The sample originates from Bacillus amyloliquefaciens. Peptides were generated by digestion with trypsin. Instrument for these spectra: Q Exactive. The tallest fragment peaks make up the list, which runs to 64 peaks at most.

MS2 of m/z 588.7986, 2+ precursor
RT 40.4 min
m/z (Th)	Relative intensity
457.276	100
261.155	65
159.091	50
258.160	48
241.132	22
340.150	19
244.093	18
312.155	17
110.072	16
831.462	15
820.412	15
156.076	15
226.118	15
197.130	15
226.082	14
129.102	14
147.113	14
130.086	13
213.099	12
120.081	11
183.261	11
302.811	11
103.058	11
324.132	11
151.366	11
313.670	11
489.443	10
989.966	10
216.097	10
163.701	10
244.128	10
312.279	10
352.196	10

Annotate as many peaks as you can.
147.113  y1 +K
261.155  y2 +N
457.276  y4 +PV
820.412  y7 +ESF
244.093  b2 +QD
129.102  y1-H2O
130.086  y1-NH3
244.128  y2-NH3
226.082  b2-H2O
340.150  b3-NH3
216.097  a2
197.130  int. PV
120.081  Imm-F

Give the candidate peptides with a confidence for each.
1) QDIESFPVNK (99%)

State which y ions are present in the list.
y1, y2, y4 and y7.

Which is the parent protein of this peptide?
YbyB (PV946_16880, A0A9Q3QLM4), residues 46 to 55.

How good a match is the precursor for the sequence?
Using the theoretical m/z of 588.7984, one obtains an error of +0.3 ppm.

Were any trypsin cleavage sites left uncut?
It has none.